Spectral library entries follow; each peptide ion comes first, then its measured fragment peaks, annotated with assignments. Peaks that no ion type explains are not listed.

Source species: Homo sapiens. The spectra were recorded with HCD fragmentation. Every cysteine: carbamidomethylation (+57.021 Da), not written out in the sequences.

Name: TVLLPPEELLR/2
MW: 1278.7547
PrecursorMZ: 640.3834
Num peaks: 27
102.06 2 imm E
173.13 31 a2+
175.12 4 y1+
183.15 1 internal LP-CO
185.17 3 internal VL-CO
199.18 6 internal LL-CO
201.12 59 b2+
211.14 1 internal LP
213.16 3 internal VL
227.18 3 internal LL
296.20 3 b3-H2O+
314.21 43 b3+
378.72 6 y6++
399.30 2 a4+
401.29 2 y3+
427.24 40 y7++
427.29 2 b4+
530.33 3 y4+
566.28 1 internal PPEEL
659.37 2 y5+
679.37 2 internal PPEELL
756.43 13 y6+
835.47 2 y7-H2O+
836.45 4 y7-NH3+
853.48 100 y7+
966.56 11 y8+
1079.65 15 y9+
Confidence: 99%

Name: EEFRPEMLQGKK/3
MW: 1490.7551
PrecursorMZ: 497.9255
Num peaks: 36
112.09 6 imm R-NH3
120.08 50 imm F
129.10 70 y1-H2O+
130.09 19 y1-NH3+
147.11 26 y1+
186.12 30 internal GK
199.11 20 internal PE-CO
222.13 5 y4-NH3++
227.10 23 internal PE
231.10 11 a2+
241.08 17 b2-H2O+
242.15 12 internal LQ
254.16 11 internal RP
275.21 9 y2+
304.18 9 internal FR
314.18 11 internal QGK
332.23 33 y3+
383.20 7 internal RPE
388.15 5 b3-H2O+
442.28 26 y4-H2O+
443.26 43 y4-NH3+
460.29 26 y4+
465.76 7 y8++
530.27 9 internal EFRP
543.81 18 y9++
544.25 74 b4-H2O+
573.37 40 y5+
617.34 25 y10++
641.30 7 b5-H2O+
673.33 6 b11++
704.41 20 y6+
770.35 100 b6-H2O+
901.39 52 b7-H2O+
930.51 13 y8+
1014.47 10 b8-H2O+
1015.46 5 b8-NH3+
Confidence: 99%